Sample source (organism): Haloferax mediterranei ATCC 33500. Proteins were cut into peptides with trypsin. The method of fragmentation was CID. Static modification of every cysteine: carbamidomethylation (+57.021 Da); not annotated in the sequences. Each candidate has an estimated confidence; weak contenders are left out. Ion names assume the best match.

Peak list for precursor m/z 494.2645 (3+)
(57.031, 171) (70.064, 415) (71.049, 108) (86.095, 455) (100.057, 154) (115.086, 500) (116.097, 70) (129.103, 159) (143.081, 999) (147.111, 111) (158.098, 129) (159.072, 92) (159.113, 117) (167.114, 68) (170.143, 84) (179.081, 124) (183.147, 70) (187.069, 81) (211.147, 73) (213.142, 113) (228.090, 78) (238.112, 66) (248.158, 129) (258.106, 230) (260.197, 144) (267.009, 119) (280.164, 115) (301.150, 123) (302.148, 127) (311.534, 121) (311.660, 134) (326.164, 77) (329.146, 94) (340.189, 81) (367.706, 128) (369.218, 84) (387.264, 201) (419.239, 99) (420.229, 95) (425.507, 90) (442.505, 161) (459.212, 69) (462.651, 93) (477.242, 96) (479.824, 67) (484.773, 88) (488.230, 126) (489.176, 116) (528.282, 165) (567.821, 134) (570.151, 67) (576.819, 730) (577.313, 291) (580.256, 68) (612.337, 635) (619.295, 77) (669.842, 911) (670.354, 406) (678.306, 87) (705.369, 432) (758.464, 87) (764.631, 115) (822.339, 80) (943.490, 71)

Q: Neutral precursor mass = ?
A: In daltons, 1479.772, from (m/z − 1.00728) × 3.

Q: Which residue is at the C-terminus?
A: K, lysine.

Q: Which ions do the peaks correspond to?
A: 143.08 [b2] | 669.84 [y12^2] | 576.82 [y10^2] | 612.34 [y11^2] | 115.09 [a2] | 86.10 [imm L/I] | 705.37 [y13^2] | 70.06 [imm P] | 258.11 [b3] | 528.28 [y9^2] | 129.10 [y1-H2O] | 567.82 [y10-H2O^2] | 248.16 [y2] | 301.15 [a4] | 147.11 [y1] | 477.24 [int. PIEH] | 329.15 [b4] | 187.07 [int. AD]

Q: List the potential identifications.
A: AADAPIEHSIEVTK (confidence 99%)

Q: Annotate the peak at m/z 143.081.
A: The m/z 143.081 peak is b2, meaning the first 2 residues (AA), charge 1+.

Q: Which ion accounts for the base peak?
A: The peak at m/z 143.081 is b2: the first 2 residues (AA), charge 1+.